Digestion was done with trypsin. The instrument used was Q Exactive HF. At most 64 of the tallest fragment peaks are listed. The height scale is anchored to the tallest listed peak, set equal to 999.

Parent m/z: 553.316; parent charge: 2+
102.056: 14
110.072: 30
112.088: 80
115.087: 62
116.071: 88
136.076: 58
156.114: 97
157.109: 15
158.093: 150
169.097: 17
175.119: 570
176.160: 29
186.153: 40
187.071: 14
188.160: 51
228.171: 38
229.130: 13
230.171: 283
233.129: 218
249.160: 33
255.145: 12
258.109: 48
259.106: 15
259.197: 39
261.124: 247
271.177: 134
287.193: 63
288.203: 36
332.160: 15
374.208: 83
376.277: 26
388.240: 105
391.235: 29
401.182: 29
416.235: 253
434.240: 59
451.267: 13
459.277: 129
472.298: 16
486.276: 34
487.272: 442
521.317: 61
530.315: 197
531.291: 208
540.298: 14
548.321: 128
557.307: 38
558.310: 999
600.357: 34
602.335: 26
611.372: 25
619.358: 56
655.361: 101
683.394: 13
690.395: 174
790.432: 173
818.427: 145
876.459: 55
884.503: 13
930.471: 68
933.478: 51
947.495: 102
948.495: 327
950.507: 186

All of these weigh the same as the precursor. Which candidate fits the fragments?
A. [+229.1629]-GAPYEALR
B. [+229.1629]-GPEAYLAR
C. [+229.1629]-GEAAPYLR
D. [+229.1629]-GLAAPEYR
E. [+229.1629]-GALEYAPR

Selected: C, [+229.1629]-GEAAPYLR. Matching the b and y ions to the spectrum gives 4 for A, 2 for B, 12 for C, 2 for D and 3 for E.

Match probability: 0.99
Peak annotations: 102.056 imm E; 112.088 imm R-NH3; 136.076 imm Y; 157.109 y1-H2O; 158.093 y1-NH3; 169.097 AP internal; 175.119 y1; 230.171 whole tag; 233.129 PY-CO internal; 259.197 a1; 261.124 PY internal; 271.177 y2-NH3; 287.193 b1; 288.203 y2; 332.160 APY internal; 374.208 PYL internal; 388.240 a2; 416.235 b2; 434.240 y3-NH3; 451.267 y3; 459.277 a3; 487.272 b3; 530.315 a4; 531.291 y4-NH3; 540.298 b4-H2O; 548.321 y4; 558.310 b4; 602.335 y5-NH3; 619.358 y5; 655.361 b5; 690.395 y6; 790.432 a6; 818.427 b6